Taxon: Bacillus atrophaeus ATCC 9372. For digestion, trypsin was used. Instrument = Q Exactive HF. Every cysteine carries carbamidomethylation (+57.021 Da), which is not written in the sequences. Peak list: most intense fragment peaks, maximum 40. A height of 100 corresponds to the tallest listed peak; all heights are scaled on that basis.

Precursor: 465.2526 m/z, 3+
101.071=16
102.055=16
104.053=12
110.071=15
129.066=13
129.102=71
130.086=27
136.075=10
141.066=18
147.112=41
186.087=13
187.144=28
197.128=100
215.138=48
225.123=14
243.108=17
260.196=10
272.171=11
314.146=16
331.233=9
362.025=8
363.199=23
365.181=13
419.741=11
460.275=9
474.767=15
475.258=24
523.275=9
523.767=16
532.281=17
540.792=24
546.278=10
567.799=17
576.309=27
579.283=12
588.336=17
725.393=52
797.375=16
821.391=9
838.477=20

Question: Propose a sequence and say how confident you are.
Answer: ELANQIHQEALK 0.99

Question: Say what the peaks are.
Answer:
imm. Q 101.07
a1 102.06
imm. H 110.07
y1-H2O 129.10
y1-NH3 130.09
y1 147.11
internal-AN 186.09
a2 215.14
b2-H2O 225.12
internal-NQ 243.11
y2 260.20
internal-ANQ 314.15
y3 331.23
y6++ 363.20
y7++ 419.74
y4 460.28
y8-H2O++ 474.77
y8-NH3++ 475.26
y9-NH3++ 532.28
y9++ 540.79
y10-NH3++ 567.80
y10++ 576.31
y5 588.34
y6 725.39
y7 838.48

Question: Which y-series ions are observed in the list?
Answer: y1, y2, y3, y4, y5, y6, y7, y9 and y10.

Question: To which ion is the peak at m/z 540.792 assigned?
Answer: The peak at m/z 540.792 belongs to y9++, i.e. the last 9 residues (NQIHQEALK), charge 2+.

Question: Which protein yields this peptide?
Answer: DEAD-box ATP-dependent RNA helicase CshB (cshB, A0ABN3ZFP7), residues 83 to 94.